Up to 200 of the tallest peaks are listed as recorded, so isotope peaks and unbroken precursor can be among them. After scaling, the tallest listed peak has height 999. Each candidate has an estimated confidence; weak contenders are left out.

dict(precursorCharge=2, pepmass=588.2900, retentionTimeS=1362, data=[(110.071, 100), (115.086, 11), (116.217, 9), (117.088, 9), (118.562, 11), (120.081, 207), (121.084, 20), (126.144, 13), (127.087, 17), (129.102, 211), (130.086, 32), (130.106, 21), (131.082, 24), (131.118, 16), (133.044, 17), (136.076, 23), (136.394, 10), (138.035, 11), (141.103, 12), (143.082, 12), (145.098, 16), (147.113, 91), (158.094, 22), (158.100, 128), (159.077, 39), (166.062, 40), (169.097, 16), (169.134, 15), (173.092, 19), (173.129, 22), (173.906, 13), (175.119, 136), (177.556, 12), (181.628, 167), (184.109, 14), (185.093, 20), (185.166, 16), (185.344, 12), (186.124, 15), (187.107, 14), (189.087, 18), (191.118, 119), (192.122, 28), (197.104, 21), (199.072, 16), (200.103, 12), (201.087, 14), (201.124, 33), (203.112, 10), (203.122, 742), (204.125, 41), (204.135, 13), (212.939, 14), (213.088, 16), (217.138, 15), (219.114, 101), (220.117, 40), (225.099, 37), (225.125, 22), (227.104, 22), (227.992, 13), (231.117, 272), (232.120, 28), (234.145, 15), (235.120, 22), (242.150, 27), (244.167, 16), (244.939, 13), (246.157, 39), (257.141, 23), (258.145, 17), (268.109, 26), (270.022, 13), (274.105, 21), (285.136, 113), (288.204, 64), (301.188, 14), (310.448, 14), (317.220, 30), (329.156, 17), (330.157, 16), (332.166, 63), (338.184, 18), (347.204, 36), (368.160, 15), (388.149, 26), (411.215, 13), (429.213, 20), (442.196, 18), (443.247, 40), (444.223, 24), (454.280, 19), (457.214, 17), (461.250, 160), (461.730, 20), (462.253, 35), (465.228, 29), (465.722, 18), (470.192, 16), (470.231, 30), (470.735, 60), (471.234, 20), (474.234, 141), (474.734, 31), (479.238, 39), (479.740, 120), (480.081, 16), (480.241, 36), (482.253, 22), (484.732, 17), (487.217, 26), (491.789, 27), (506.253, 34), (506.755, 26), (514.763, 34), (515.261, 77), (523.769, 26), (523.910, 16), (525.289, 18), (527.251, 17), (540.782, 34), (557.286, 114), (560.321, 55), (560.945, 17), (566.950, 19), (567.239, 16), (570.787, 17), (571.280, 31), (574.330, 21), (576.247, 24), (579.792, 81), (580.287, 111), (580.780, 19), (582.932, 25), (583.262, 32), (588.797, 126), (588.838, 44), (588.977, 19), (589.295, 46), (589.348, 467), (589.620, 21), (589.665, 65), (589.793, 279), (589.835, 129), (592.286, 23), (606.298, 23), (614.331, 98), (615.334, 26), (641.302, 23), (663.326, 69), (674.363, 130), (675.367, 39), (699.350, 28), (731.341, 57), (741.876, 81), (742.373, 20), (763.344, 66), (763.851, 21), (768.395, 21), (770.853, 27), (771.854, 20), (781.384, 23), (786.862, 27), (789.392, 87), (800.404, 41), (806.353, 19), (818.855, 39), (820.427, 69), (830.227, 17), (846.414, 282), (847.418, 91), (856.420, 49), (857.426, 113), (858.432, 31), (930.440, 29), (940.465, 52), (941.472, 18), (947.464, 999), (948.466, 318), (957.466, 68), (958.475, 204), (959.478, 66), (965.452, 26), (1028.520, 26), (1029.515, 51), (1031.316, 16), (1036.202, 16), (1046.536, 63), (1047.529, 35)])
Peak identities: 129.102 (y1-H2O), 120.081 (immonium F), 191.118 (a2), 219.114 (b2), 110.071 (immonium H), 147.113 (y1), 957.466 (y9), 856.420 (y8), 479.238 (y9(2+)), 514.763 (y10(2+)), 130.086 (y1-NH3), 317.220 (y3), 470.231 (y9-H2O(2+)), 192.122 (a2 iso1), 781.384 (y7-H2O), 130.106 (y1-H2O iso1), 121.084 (immonium F iso1), 454.280 (y4)
Potential peptides:
- FATGTDEHGLK: 90%
Elemental formula: C51H78N14O18
Theoretical neutral mass: 1174.5619 Da
Error: +3.1 ppm
Backbone bonds with an ion: 6 of 10
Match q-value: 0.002
Organism: Cricetulus griseus
Precursor neutral mass: 1174.565 Da
Further peaks fit a co-eluting peptide: MVTGDNVNTAR/2 at m/z 589.29, with 175.119 (y1), 231.117 (b2), 246.157 (y2), 332.166 (b3), 347.204 (y3), 461.250 (y4), 560.321 (y5), 674.363 (y6), 789.392 (y7), 846.414 (y8), 947.464 (y9)

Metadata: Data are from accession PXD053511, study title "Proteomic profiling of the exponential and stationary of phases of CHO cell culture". The sample originates from Cricetulus griseus. Conditions of this sample: strain: CHO-K1GS (non-antibody producing); material: cell pellet; medium: CD FortiCHO with 4 mM L-glutamine; treatment: cycloheximide before harvest; dose: 100 µg/ml for 5 min; time: 96 h (exponential phase). The protease used was trypsin. Acquisition details: instrument Orbitrap Eclipse, fragmentation HCD.